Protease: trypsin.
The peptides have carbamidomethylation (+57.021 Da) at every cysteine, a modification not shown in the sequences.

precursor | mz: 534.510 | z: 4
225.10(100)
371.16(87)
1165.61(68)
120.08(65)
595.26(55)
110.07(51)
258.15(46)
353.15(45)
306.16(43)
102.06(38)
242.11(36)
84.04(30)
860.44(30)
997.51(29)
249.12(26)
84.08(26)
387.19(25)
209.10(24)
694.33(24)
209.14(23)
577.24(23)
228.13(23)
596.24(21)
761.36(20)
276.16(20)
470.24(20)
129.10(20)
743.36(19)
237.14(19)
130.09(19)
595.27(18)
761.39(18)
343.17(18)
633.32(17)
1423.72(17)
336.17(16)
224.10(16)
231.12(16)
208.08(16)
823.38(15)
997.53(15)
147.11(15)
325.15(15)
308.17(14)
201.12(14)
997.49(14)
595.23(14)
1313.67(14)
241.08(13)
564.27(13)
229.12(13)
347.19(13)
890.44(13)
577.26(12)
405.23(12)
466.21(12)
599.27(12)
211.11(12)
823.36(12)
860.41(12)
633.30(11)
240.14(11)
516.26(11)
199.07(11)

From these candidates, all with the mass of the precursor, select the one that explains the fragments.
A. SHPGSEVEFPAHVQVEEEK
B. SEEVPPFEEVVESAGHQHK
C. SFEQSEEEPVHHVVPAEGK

SHPGSEVEFPAHVQVEEEK, candidate A.

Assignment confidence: firm, 99%
Assignments: y1 (147.11), y2 (276.16), y5 (633.32), y6 (761.36), y7 (860.44), y8 (997.49), y10 (1165.61), b2 (225.10), b5 (466.21), b6 (595.26), b7 (694.33), b8 (823.36), y1-H2O (129.10), y1-NH3 (130.09), y2-H2O (258.15), y3-H2O (387.19), y6-H2O (743.36), y12-H2O (1423.72), b6-H2O (577.24), internal EV-CO (201.12), internal AH (209.10), internal HV-CO (209.14), internal EV-H2O (211.11), internal PGS-H2O (224.10), internal VQ (228.13), internal EV (229.12), internal HV (237.14), internal PGS (242.11), internal PAH (306.16), internal AHV (308.17), internal PGSE (371.16), internal PAHV (405.23), internal PGSEVE (599.27), immonium E-H2O (84.04), immonium K-NH3 (84.08), immonium E (102.06), immonium H (110.07), immonium F (120.08)